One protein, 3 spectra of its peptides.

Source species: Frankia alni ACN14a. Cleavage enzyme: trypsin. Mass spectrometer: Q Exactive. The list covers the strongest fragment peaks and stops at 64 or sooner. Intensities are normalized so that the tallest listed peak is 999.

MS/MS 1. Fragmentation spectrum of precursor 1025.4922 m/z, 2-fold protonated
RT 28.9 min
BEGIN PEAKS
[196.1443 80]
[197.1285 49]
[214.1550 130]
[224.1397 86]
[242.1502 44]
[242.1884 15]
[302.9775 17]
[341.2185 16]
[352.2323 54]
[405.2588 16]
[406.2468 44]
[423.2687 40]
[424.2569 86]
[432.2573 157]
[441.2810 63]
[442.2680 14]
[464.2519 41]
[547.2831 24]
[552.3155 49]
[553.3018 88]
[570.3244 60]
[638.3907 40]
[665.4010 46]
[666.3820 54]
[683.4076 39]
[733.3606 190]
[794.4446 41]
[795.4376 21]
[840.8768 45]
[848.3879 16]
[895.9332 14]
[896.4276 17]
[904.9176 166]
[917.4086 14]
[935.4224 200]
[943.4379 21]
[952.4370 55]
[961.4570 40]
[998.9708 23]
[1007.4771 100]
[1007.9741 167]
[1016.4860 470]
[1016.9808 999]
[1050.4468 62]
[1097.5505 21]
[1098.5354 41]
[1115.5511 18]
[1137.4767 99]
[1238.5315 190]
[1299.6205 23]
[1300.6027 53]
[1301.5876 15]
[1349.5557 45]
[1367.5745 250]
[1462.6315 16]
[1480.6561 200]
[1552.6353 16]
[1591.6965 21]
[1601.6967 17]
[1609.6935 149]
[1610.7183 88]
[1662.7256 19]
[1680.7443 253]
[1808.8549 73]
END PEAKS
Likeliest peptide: QLKAEIETSDSDWDREK, 0.99
Annotation:
432.2573,y(3)
547.2831,y(4)
733.3606,y(5)
848.3879,y(6)
935.4224,y(7)
1050.4468,y(8)
1137.4767,y(9)
1238.5315,y(10)
1367.5745,y(11)
1480.6561,y(12)
1609.6935,y(13)
1680.7443,y(14)
840.8768,y(14)²⁺
904.9176,y(15)²⁺
961.4570,y(16)²⁺
242.1502,b(2)
441.2810,b(4)
570.3244,b(5)
683.4076,b(6)
1115.5511,b(10)
952.4370,b(16)²⁺
917.4086,y(7)-H2O
1349.5557,y(11)-H2O
1462.6315,y(12)-H2O
1591.6965,y(13)-H2O
1662.7256,y(14)-H2O
224.1397,b(2)-H2O
352.2323,b(3)-H2O
423.2687,b(4)-H2O
424.2569,b(4)-NH3
552.3155,b(5)-H2O
553.3018,b(5)-NH3
665.4010,b(6)-H2O
666.3820,b(6)-NH3
794.4446,b(7)-H2O
1097.5505,b(10)-H2O
1098.5354,b(10)-NH3
1299.6205,b(12)-H2O
1300.6027,b(12)-NH3
1601.6967,b(14)-NH3
943.4379,b(16)-H2O²⁺
214.1550,a(2)
1016.4860,prec-H2O²⁺
1016.9808,prec-NH3²⁺
242.1884,int. LK
442.2680,int. LKAE

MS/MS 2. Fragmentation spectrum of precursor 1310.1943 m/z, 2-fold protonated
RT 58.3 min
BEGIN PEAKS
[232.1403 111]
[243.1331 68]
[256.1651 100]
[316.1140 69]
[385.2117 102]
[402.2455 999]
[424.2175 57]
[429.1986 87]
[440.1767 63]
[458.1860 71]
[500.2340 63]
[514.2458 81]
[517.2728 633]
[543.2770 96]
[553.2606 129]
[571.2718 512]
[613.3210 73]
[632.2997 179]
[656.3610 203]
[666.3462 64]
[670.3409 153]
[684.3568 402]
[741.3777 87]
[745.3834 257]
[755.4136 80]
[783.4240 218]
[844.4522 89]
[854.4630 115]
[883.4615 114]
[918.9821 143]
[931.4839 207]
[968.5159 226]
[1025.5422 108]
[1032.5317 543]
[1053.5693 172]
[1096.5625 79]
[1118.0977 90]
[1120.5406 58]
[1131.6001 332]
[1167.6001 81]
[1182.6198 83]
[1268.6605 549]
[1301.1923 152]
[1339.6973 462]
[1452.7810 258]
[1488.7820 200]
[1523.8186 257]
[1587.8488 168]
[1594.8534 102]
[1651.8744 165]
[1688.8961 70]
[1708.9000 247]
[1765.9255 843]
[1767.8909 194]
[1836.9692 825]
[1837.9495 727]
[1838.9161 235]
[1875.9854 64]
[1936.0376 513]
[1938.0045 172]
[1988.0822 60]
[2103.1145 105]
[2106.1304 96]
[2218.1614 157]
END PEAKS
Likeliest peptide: AAIEEGIVAGGGAALAHVTSVLDDGLGR, 0.99
Annotation:
232.1403,y(2)
402.2455,y(4)
517.2728,y(5)
632.2997,y(6)
745.3834,y(7)
844.4522,y(8)
931.4839,y(9)
1032.5317,y(10)
1131.6001,y(11)
1268.6605,y(12)
1339.6973,y(13)
1452.7810,y(14)
1523.8186,y(15)
1594.8534,y(16)
1651.8744,y(17)
1708.9000,y(18)
1765.9255,y(19)
883.4615,y(19)²⁺
1836.9692,y(20)
918.9821,y(20)²⁺
1936.0376,y(21)
2106.1304,y(23)
1053.5693,y(23)²⁺
1118.0977,y(24)²⁺
1182.6198,y(25)²⁺
256.1651,b(3)
385.2117,b(4)
514.2458,b(5)
571.2718,b(6)
684.3568,b(7)
783.4240,b(8)
854.4630,b(9)
1096.5625,b(13)
1167.6001,b(14)
1488.7820,b(17)
1587.8488,b(18)
1688.8961,b(19)
1988.0822,b(22)
2103.1145,b(23)
553.2606,b(6)-H2O
666.3462,b(7)-H2O
543.2770,a(6)
656.3610,a(7)
1301.1923,prec-H2O²⁺
243.1331,int. IE
316.1140,int. EEG
429.1986,int. IEEG

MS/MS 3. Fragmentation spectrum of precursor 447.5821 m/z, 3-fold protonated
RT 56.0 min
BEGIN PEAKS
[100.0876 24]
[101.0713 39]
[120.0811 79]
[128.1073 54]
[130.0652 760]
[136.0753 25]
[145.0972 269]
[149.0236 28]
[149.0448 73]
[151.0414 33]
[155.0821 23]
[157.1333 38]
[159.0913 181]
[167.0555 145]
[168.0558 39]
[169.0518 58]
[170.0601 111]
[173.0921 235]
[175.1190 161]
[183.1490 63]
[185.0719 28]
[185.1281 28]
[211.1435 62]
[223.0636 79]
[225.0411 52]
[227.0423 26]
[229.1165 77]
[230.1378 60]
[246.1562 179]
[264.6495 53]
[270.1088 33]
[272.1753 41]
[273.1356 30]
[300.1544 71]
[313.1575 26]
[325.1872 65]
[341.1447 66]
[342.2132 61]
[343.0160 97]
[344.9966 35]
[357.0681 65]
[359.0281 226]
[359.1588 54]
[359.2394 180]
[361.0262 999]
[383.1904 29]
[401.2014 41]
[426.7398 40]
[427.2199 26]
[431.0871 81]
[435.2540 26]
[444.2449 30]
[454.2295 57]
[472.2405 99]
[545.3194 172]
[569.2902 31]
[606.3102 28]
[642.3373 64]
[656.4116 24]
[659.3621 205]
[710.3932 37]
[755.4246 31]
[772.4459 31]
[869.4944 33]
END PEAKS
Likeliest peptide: TALDAPLNWIAR, 0.99
Annotation:
175.1190,y(1)
246.1562,y(2)
359.2394,y(3)
545.3194,y(4)
659.3621,y(5)
772.4459,y(6)
869.4944,y(7)
435.2540,y(7)²⁺
173.0921,b(2)
401.2014,b(4)
472.2405,b(5)
569.2902,b(6)
342.2132,y(3)-NH3
264.6495,y(4)-NH3²⁺
642.3373,y(5)-NH3
755.4246,y(6)-NH3
426.7398,y(7)-NH3²⁺
155.0821,b(2)-H2O
383.1904,b(4)-H2O
454.2295,b(5)-H2O
145.0972,a(2)
444.2449,a(5)
300.1544,int. ALD
325.1872,int. PLN
159.0913,W immonium

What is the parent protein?
Chaperonin GroEL 1 (groEL1, Q0RRL9).

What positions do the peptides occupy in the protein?
QLKAEIETSDSDWDREK (346-362), AAIEEGIVAGGGAALAHVTSVLDDGLGR (403-430), TALDAPLNWIAR (443-454).

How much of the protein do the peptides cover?
57 of 550 residues covered (10%).